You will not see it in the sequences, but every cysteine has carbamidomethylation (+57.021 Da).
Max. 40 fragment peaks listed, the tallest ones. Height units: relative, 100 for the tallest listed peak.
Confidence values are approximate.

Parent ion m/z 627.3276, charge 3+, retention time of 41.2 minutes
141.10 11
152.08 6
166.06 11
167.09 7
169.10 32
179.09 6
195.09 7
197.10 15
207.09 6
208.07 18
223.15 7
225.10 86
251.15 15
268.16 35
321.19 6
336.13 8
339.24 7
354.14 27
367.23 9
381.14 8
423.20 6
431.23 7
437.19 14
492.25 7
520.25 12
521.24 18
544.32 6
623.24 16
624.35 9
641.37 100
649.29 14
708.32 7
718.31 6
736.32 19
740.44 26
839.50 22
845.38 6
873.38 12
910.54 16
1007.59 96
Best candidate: SHEGPDLHPAVVPLAQGR (confidence 99%)
Monoisotopic mass: 1878.9700 Da
Precursor error: -4.8 ppm
Matched intensity: 86%
Bonds covered: 11 of 17
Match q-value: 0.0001
Protein: Uncharacterized protein (NITMOv2_4574, A0A0K2GK18)
Taxon: Nitrospira moscoviensis
Order taken from the database: S1-H2, G4-D6, A15-R18
Peak identities:
431.23 y4
544.32 y5
641.37 y6
321.19 y6++
740.44 y7
839.50 y8
910.54 y9
1007.59 y10
225.10 b2
354.14 b3
623.24 b6
736.32 b7
873.38 b8
437.19 b8++
521.24 b10++
624.35 y6-NH3
207.09 b2-H2O
336.13 b3-H2O
718.31 b7-H2O
197.10 a2
708.32 a7
845.38 a8
141.10 internal-PA-CO
169.10 internal-PA
223.15 internal-LH-CO
251.15 internal-LH
268.16 internal-PAV
367.23 internal-PAVV

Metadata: Sample origin: Nitrospira moscoviensis. Recorded for this sample: run type: fraction series; strain: M-1; genome: NZ_CP011801.1; material: cells; medium: NOB mineral salts medium with nitrite; setting: membrane bioreactor, steady state; extract: soluble protein fraction, high pH reversed-phase fractionated; fraction: high pH fraction 4. The protease used was trypsin. Recorded on Q Exactive.